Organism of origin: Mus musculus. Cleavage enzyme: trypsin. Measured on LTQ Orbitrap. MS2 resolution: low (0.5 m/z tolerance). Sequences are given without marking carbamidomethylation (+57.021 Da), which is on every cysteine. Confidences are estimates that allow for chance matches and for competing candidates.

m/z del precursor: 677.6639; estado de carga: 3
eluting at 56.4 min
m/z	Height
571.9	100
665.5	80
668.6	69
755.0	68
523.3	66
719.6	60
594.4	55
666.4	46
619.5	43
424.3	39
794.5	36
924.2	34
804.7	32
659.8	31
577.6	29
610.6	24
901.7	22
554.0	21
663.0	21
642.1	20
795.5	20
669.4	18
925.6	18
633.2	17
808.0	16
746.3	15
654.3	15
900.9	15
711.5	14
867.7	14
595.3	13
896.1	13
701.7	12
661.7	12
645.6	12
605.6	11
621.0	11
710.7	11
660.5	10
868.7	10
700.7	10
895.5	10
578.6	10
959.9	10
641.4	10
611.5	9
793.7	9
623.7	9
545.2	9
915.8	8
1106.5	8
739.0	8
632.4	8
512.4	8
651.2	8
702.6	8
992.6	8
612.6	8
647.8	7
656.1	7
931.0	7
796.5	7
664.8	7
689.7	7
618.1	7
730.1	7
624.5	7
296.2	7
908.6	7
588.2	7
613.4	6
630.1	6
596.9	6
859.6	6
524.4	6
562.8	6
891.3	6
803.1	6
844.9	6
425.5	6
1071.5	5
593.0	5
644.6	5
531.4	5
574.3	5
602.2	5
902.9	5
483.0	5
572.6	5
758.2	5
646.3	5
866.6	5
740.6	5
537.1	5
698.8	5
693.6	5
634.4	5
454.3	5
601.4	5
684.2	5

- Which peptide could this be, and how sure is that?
  - LALEQHNWNMEAAVQDR(+6)	99%

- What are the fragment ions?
  665.5 is y6+, 755.0 is b13++, 523.3 is y4+, 719.6 is b12++, 594.4 is y5+, 666.4 is y6+ M+1, 619.5 is b10++, 424.3 is y3+, 794.5 is y7+, 924.2 is y15++, 804.7 is b14++, 554.0 is b9++, 795.5 is y7+ M+1, 867.7 is y14++, 595.3 is y5+ M+1, 1106.5 is b9+, 739.0 is y12++, 992.6 is b8+, 296.2 is y2+, 524.4 is y4+ M+1, 803.1 is y13++, 425.5 is y3+ M+1

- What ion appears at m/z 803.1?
  Peak at m/z 803.1, assigned y13++: the last 13 residues (QHNWNMEAAVQDR), charge 2+.

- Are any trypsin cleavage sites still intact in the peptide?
  There are none.

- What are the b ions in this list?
  b8, b9, b10, b12, b13 and b14.

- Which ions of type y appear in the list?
  y2, y3, y4, y5, y6, y7, y12, y13, y14 and y15.